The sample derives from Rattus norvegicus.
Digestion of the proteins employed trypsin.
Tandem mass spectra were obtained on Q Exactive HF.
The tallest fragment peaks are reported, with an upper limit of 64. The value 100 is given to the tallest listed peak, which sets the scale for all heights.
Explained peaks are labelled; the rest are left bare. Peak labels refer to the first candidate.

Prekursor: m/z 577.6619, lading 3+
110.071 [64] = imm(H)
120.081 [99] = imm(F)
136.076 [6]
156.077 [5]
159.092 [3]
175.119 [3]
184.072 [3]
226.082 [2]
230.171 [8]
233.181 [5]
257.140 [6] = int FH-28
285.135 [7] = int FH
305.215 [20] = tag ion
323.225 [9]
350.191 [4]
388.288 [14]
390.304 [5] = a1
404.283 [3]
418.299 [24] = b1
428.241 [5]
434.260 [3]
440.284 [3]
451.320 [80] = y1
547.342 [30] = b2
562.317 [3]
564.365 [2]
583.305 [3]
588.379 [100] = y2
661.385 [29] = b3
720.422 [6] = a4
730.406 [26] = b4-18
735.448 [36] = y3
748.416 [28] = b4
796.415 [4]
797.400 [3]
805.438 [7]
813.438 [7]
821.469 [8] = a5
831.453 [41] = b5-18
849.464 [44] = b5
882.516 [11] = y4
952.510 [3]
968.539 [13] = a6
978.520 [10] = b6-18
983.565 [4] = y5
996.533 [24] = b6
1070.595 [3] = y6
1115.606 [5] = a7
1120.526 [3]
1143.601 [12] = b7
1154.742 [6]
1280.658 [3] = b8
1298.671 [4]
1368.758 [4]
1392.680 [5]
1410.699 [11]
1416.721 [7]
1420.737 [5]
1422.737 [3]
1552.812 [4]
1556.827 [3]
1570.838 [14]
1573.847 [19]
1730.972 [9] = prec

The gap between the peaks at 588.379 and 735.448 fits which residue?
The separation is 147.069, consistent with phenylalanine (F) at residue mass 147.068.

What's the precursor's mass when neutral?
First m/z − 1.00728, then × 3: 1729.964 Da.

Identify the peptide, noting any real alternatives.
[TMTpro]-LENSTFFHK[TMTpro]
Confidence: almost certain

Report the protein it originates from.
Voltage-dependent P/Q-type calcium channel subunit alpha-1A (Cacna1a, P54282), residues 465 to 473.

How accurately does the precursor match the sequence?
Using the theoretical m/z of 577.6622, one obtains an error of -0.6 ppm.